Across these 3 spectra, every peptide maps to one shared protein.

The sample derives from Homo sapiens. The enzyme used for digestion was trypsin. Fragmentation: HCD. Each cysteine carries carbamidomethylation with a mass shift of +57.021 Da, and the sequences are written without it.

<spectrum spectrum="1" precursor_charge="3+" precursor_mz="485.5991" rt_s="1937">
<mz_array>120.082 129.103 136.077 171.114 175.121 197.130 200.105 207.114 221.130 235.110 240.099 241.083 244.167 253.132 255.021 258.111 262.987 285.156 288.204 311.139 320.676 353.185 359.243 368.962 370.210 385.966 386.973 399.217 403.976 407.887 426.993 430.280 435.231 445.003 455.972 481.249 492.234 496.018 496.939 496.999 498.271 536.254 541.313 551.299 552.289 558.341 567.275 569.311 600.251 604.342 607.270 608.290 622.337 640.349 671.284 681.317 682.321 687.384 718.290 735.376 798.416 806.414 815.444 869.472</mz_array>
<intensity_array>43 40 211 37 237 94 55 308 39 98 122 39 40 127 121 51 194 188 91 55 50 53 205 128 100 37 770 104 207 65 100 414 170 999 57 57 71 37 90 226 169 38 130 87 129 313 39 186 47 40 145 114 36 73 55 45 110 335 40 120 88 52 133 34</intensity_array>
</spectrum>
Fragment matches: 175.121 (y1 +R) | 288.204 (y2 +L) | 359.243 (y3 +A) | 430.280 (y4 +A) | 558.341 (y5 +Q) | 687.384 (y6 +E) | 815.444 (y7 +Q) | 370.210 (b3 +QLQ) | 498.271 (b4 +Q) | 569.311 (b5 +A) | 640.349 (b6 +A) | 541.313 (y5-NH3) | 798.416 (y7-NH3) | 399.217 (y7-H2O++) | 435.231 (y8-NH3++) | 353.185 (b3-NH3) | 481.249 (b4-NH3) | 551.299 (b5-H2O) | 622.337 (b6-H2O)
Top candidate: QLQQAAQEQAALR
Posterior probability: 0.99
Close rivals: none close

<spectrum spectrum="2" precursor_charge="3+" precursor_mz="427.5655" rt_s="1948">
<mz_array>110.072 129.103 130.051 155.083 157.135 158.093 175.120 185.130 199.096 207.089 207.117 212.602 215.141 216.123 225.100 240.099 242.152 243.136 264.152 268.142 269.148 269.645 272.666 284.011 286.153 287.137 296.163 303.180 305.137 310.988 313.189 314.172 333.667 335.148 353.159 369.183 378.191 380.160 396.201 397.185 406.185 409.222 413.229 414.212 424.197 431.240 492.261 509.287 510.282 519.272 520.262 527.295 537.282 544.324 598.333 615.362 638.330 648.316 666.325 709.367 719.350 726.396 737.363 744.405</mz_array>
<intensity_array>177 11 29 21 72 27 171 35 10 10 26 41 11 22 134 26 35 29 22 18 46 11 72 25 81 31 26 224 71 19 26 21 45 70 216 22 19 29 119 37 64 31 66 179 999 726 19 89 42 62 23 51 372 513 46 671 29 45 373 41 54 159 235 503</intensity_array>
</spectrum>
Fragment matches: 175.120 (y1 +R) | 303.180 (y2 +Q) | 431.240 (y3 +Q) | 216.123 (y3++) | 544.324 (y4 +L) | 272.666 (y4++) | 615.362 (y5 +A) | 744.405 (y6 +E) | 225.100 (b2 +HS) | 353.159 (b3 +Q) | 424.197 (b4 +A) | 212.602 (b4++) | 537.282 (b5 +L) | 269.148 (b5++) | 666.325 (b6 +E) | 333.667 (b6++) | 737.363 (b7 +A) | 369.183 (b7++) | 158.093 (y1-NH3) | 286.153 (y2-NH3) | 413.229 (y3-H2O) | 414.212 (y3-NH3) | 527.295 (y4-NH3) | 264.152 (y4-NH3++) | 598.333 (y5-NH3) | 726.396 (y6-H2O) | 207.089 (b2-H2O) | 335.148 (b3-H2O) | 406.185 (b4-H2O) | 519.272 (b5-H2O) | 648.316 (b6-H2O) | 719.350 (b7-H2O) | 396.201 (a4) | 509.287 (a5) | 638.330 (a6) | 709.367 (a7) | 157.135 (internal AL-CO) | 185.130 (internal AL) | 215.141 (internal LE-CO) | 242.152 (internal LQ) | 243.136 (internal LE) | 287.137 (internal SQA) | 296.163 (internal ALE-H2O) | 313.189 (internal QAL) | 314.172 (internal ALE) | 110.072 (imm(H))
Top candidate: HSQALEALQQR
Posterior probability: 0.99
Close rivals: none close

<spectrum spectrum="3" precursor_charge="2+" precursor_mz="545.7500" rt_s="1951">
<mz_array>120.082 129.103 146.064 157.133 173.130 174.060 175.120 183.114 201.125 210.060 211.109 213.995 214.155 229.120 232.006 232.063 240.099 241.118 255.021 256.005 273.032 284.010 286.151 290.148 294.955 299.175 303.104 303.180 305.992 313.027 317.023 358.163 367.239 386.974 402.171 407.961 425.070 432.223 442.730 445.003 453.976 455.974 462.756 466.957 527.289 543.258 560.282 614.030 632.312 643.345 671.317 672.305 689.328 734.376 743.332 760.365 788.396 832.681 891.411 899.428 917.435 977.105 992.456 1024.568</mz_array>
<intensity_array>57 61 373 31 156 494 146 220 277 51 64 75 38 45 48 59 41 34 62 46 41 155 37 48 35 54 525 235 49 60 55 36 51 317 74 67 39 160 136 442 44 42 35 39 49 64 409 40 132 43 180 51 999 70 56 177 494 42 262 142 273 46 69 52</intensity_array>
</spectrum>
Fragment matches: 175.120 (y1 +R) | 303.180 (y2 +Q) | 432.223 (y3 +E) | 560.282 (y4 +Q) | 689.328 (y5 +E) | 788.396 (y6 +V) | 917.435 (y7 +E) | 174.060 (b1 +(ac)-M) | 303.104 (b2 +E) | 402.171 (b3 +V) | 286.151 (y2-NH3) | 543.258 (y4-NH3) | 671.317 (y5-H2O) | 672.305 (y5-NH3) | 899.428 (y7-H2O) | 146.064 (a1) | 201.125 (internal EV-CO) | 211.109 (internal EV-H2O) | 229.120 (internal EV) | 358.163 (internal EVE)
Top candidate: (ac)-MEVEQEQR
Posterior probability: 0.99
Close rivals: none close

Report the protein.
Pericentrin (PCNT, O95613).